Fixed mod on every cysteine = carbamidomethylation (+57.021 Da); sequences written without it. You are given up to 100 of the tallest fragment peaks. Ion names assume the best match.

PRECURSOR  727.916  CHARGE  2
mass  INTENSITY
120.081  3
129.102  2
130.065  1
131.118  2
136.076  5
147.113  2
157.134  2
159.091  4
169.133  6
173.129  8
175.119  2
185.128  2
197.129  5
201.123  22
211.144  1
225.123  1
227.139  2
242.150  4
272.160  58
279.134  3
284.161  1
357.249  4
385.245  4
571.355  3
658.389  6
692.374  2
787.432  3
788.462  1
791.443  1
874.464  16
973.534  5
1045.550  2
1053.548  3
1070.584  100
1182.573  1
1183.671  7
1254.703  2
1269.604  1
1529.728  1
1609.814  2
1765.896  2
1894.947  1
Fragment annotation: y1 +R 175.119, y5 571.355, y6 +S 658.389, y7 +E 787.432, y8 +S 874.464, y9 +V 973.534, y10 +P 1070.584, y11 +L 1183.671, y12 +A 1254.703, b2 +SL 201.123, b3 +A 272.160, b4 +L 385.245, a2 173.129, a4 357.249, internal LA-CO 157.134, internal PV-CO 169.133, internal LA 185.128, internal PV 197.129, internal LP 211.144, internal PVS 284.161
Candidate: SLALPVSESPLSVR (near certain)
Molecular formula: C64H111N17O21
Monoisotopic mass: 1453.8140 Da
Backbone bonds with an ion: 9 of 13

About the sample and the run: The sample derives from Arabidopsis thaliana. Roots labeled with 150 µM biotin for 1 h; streptavidin bead enrichment of biotinylated proteins, SDS-PAGE in-gel trypsin digest, C18 StageTip cleanup; nanoLC-MS/MS on Q Exactive HF, DDA top10 HCD. Experimental condition: strain: Col-0; material: root; treatment: biotin 150 µM, 1 h; extract: streptavidin pull-down of biotinylated proteins. The peptides result from digestion with trypsin. Instrument of acquisition: Q Exactive HF. Processing: isotope clusters collapsed and converted to charge 1; other peaks left as measured.